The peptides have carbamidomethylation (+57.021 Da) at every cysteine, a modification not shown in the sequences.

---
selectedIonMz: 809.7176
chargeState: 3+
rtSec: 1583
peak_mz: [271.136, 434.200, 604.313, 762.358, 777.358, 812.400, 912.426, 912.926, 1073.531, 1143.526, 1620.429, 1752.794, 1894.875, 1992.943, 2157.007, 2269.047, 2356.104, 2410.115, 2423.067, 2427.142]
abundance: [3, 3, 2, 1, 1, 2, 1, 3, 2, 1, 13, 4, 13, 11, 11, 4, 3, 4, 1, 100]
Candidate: AAQYVAAHPGEVCPAKWEEGEK
Conf.: very likely, 90%
Close rivals: none
Chemical formula: C107H159N29O34S
Matched intensity: 81%
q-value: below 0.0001
Measured neutral mass: 2426.131 Da
Order not fixed by the main ion series: P9-C13, P14-K22
Ion assignments:
- 1073.531: y9+
- 1752.794: y15+
- 912.426: y16++
- 1894.875: y17+
- 2157.007: y19+
- 762.358: y20+++
- 2356.104: y21+
- 271.136: b3+
- 434.200: b4+
- 604.313: b6+
- 812.400: b8+
- 2427.142: prec+
- 912.926: y16++ 13C

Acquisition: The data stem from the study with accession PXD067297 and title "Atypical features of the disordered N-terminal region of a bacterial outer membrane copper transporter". Sample: Caulobacter vibrioides NA1000. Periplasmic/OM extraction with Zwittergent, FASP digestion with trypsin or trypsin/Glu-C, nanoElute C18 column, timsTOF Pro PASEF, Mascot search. Conditions of this sample: strain: NA1000; medium: PYE. Protein cleavage by trypsin. Instrument of acquisition: timsTOF Pro.